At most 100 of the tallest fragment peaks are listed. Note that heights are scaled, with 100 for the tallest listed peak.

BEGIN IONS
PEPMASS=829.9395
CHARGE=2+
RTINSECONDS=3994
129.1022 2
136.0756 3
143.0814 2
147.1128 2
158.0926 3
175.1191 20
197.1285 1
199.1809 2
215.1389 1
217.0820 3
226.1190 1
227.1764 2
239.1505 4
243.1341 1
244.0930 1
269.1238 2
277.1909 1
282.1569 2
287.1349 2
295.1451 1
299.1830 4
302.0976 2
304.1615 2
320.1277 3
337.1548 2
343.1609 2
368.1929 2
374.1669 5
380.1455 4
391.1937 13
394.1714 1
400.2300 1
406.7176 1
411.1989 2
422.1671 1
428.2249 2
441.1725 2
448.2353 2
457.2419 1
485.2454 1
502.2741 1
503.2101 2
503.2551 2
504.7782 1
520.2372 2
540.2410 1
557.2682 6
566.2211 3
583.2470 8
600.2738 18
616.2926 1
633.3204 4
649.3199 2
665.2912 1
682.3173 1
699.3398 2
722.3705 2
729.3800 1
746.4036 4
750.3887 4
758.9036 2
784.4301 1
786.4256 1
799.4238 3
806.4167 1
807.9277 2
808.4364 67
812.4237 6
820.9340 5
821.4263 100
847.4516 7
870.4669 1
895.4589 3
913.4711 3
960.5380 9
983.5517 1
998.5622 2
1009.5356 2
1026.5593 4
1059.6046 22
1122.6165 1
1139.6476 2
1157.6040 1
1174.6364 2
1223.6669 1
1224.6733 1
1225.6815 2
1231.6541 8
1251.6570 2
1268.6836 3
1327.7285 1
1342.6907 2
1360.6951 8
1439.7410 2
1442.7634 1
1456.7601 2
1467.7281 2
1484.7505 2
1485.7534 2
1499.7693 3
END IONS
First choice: [+43.0058]-VREGDVLTLLESER
Estimated probability: 0.99
Could also be: none found
Modifications: carbamylation on the N-terminus; Formula: C69H119N21O26; Theoretical neutral mass: 1657.8635 Da; Intensity explained: 71%; Organism: Homo sapiens
Fragment assignments: p-NH3^2+ = 821.4263, y9 = 1059.6046, y1 = 175.1191, b5 = 600.2738, y3 = 391.1937, y8 = 960.5380, y12 = 1360.6951, y11 = 1231.6541, b5-NH3 = 583.2470, y7 = 847.4516, b7 = 812.4237, y3-NH3 = 374.1669, p-H2O^2+ = 820.9340, b2 = 299.1830, y5 = 633.3204, y13-NH3^2+ = 750.3887, b9 = 1026.5593, y6 = 746.4036, b8 = 913.4711, b11 = 1268.6836, y13-NH3 = 1499.7693, internal ES = 217.0820, y1-NH3 = 158.0926, b8-H2O = 895.4589, b10 = 1139.6476, y4 = 520.2372, b6 = 699.3398, y13^2+ = 758.9036, b13 M+1 = 1485.7534, a13 = 1456.7601, b9-NH3 = 1009.5356, b13 = 1484.7505, b13-NH3 = 1467.7281, y2 = 304.1615, b3-NH3 = 411.1989, a9 = 998.5622, y10 = 1174.6364, b3 = 428.2249, b11-NH3 = 1251.6570, internal LL = 227.1764, y12-H2O = 1342.6907, internal EGD = 302.0976, y4-NH3 = 503.2101, b2-NH3 = 282.1569, internal LL-CO = 199.1809, b8-H2O^2+ = 448.2353, y2-NH3 = 287.1349, b1 = 143.0814, b8^2+ = 457.2419, b9-H2O^2+ = 504.7782, b4 = 485.2454, internal LT = 215.1389, b7^2+ = 406.7176, b6-NH3 = 682.3173, y5-NH3 = 616.2926, internal LT-H2O = 197.1285, a7 = 784.4301, b10-NH3 = 1122.6165, a3 = 400.2300, y10-NH3 = 1157.6040, y6-NH3 = 729.3800, internal LE = 243.1341

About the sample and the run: Taxon: Homo sapiens. Conditions of this sample: clinical group: histologically normal; time: adult; material: CD4+ T cells; extract: basic reversed-phase peptide fractionation; method: basic reversed-phase fractionation, LTQ Orbitrap Elite; fraction: 05. The spectra were recorded with HCD fragmentation.